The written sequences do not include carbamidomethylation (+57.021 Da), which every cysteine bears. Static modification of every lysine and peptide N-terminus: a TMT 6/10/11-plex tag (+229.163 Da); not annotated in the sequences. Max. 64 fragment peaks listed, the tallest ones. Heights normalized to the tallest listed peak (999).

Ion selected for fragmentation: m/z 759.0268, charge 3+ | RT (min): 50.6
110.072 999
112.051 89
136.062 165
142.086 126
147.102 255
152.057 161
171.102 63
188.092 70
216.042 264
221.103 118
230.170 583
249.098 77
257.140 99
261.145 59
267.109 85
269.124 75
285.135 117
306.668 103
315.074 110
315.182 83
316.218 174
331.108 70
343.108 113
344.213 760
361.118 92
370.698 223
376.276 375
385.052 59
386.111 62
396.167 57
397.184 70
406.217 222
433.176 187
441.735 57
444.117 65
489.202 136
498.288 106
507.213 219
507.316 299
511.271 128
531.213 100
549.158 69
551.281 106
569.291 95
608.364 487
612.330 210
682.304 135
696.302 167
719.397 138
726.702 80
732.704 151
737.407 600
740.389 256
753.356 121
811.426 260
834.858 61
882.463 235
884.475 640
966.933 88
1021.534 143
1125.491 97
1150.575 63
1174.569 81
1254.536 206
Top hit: NPGNQAAY[Phospho]EHFETMK
Est. probability: 0.99
Other possibilities: none in contention
Mods: phosphorylation on Y8 | Chemical formula: C91[13C]8H150N23[15N]2O32PS | Mass error: +1.7 ppm | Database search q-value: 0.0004 | Protein match: Vinculin (VCL, P18206) | Location: 685-699 | Species: Homo sapiens
Identified fragments: {"376.276": "y1", "507.316": "y2", "608.364": "y3", "737.407": "y4", "884.475": "y5", "1021.534": "y6", "511.271": "y6++", "1150.575": "y7", "344.213": "b1", "498.288": "b3", "612.330": "b4", "740.389": "b5", "811.426": "b6", "882.463": "b7", "1125.491": "b8", "1254.536": "b9", "696.302": "b10++", "719.397": "y4-H2O", "316.218": "a1", "753.356": "precursor-NH3+++", "249.098": "int. EH-H2O", "257.140": "int. HF-CO", "267.109": "int. EH", "269.124": "int. PGN", "285.135": "int. HF", "315.074": "int. AY[Phospho]", "386.111": "int. AAY[Phospho]", "397.184": "int. PGNQ", "444.117": "int. AY[Phospho]E", "110.072": "immonium H", "216.042": "immonium Y(ph)", "230.170": "tag ion"}

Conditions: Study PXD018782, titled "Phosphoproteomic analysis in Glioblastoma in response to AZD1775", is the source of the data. Organism(s): Homo sapiens. Conditions of this sample: strain: patient-derived xenograft line GBM22; material: glioblastoma xenograft tumour tissue; health: glioblastoma; method: TMT10plex labelling. The protease used was trypsin. Which fragmentation method? HCD.